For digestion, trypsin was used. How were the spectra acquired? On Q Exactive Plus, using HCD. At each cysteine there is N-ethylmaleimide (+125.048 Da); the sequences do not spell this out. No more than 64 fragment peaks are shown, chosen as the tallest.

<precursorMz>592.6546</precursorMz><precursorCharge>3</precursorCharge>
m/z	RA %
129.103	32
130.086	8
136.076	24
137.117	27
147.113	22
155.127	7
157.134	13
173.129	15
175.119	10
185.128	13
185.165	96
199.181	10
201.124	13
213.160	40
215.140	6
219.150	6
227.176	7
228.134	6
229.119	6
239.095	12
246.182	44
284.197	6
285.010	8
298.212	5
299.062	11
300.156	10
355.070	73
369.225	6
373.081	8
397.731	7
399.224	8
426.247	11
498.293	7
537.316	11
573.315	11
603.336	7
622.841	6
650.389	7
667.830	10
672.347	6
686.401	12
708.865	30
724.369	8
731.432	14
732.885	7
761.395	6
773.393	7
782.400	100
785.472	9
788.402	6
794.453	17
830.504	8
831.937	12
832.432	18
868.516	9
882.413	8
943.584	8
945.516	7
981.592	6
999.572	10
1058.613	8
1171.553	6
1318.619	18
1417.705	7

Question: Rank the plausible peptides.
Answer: IVFGDDADLVKLEDVK
Reliability: confident

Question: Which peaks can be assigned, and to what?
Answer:
y1 +K: 147.113
y2 +V: 246.182
y5 +LED: 603.336
y6 +K: 731.432
y7 +V: 830.504
y8 +L: 943.584
y9 +D: 1058.613
y11 2+ +DA: 622.841
y13 2+ +GD: 708.865
y14 2+ +F: 782.400
y15 2+ +V: 831.937
b2 +IV: 213.160
y1-H2O: 129.103
y1-NH3: 130.086
y14-H2O 2+: 773.393
a2: 185.165
internal DL-CO: 201.124
internal DL: 229.119
internal ADL: 300.156
internal ADLV: 399.224
y15 2+ 13C: 832.432

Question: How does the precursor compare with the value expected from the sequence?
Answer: Expected m/z 592.6524; deviation +3.8 ppm.

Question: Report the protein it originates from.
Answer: Heat shock protein 60A (Hsp60A, O02649), residues 319 to 334.

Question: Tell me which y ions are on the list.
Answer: y1, y2, y5, y6, y7, y8, y9, y11, y13, y14 and y15.

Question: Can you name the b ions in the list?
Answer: b2.